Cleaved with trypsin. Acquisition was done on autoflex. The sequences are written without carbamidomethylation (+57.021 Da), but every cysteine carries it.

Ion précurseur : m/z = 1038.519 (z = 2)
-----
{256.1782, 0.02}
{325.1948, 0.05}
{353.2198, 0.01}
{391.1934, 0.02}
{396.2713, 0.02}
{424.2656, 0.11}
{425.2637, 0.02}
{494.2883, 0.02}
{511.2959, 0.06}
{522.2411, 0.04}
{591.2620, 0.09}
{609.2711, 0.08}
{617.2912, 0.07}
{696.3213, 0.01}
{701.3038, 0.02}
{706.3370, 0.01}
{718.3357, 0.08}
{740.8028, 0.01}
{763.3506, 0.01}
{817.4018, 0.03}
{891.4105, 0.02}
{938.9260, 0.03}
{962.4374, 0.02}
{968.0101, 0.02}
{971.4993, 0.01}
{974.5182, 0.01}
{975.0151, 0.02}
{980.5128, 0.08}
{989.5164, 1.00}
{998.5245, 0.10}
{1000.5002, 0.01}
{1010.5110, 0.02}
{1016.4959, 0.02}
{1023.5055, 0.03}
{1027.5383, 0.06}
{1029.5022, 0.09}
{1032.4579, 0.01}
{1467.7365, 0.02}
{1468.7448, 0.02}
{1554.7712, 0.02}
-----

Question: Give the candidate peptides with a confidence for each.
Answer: RVS[Phospho]VSPGQASPLVTPEESR - 0.99

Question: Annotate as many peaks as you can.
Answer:
b2: 256.1782
b3-H3PO4: 325.1948
y3: 391.1934
b4-H3PO4: 424.2656
b5-H3PO4: 511.2959
b4: 522.2411
b5-H2O: 591.2620
b5: 609.2711
y5: 617.2912
y6-NH3: 701.3038
b6: 706.3370
y6: 718.3357
b7: 763.3506
y7: 817.4018
b8: 891.4105
b9: 962.4374
precursor-H3PO4^2+: 989.5164
y9-NH3: 1010.5110
y9: 1027.5383
precursor-H2O^2+: 1029.5022
b10-NH3: 1032.4579
y14: 1467.7365
y14 isotope: 1468.7448
y15: 1554.7712

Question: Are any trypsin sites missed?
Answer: The missed-cleavage count is 1, with no cut after R1.